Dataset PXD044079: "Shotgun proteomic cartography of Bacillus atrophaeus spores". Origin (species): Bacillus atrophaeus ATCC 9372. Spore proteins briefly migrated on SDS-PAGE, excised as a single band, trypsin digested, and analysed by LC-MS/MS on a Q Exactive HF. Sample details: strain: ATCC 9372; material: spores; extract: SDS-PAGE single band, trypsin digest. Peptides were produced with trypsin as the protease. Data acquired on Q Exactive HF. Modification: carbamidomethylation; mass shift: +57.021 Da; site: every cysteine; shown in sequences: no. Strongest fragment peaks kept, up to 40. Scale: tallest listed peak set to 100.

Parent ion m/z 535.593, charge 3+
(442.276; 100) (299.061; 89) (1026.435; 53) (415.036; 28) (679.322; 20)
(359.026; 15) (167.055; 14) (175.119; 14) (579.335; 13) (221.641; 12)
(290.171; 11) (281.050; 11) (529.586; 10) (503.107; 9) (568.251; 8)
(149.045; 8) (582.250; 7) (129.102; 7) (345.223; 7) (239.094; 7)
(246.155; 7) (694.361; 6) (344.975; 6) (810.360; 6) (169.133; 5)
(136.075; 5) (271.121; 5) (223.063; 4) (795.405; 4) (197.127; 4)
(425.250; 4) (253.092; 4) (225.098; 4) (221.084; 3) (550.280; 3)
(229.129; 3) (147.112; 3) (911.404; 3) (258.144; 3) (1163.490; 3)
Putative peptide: MRVYEMTDHPVAR - confident, 99%
Mods: none | Monoisotopic mass: 1603.7599 Da | Bonds covered: 9 of 12 | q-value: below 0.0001 | Species: Bacillus atrophaeus | Observed mass: 1603.757 Da
Explained peaks:
(442.276; 100)[y4] (299.061; 89)[?] (1026.435; 53)[b8] (415.036; 28)[?] (679.322; 20)[b5]
(359.026; 15)[?] (167.055; 14)[?] (175.119; 14)[y1] (579.335; 13)[y5] (221.641; 12)[y4^2+]
(290.171; 11)[y5^2+] (281.050; 11)[?] (529.586; 10)[precursor-18^3+] (503.107; 9)[?] (568.251; 8)[?]
(149.045; 8)[?] (582.250; 7)[b9^2+] (129.102; 7)[?] (345.223; 7)[y3] (239.094; 7)[?]
(246.155; 7)[y2] (694.361; 6)[y6] (344.975; 6)[?] (810.360; 6)[b6] (169.133; 5)[int PV-28]
(136.075; 5)[imm Y] (271.121; 5)[b2-17] (223.063; 4)[?] (795.405; 4)[y7] (197.127; 4)[int PV]
(425.250; 4)[y4-17] (253.092; 4)[int DH] (225.098; 4)[int DH-28] (221.084; 3)[?] (550.280; 3)[b4]
(229.129; 3)[y2-17] (147.112; 3)[?] (911.404; 3)[b7] (258.144; 3)[?] (1163.490; 3)[b9]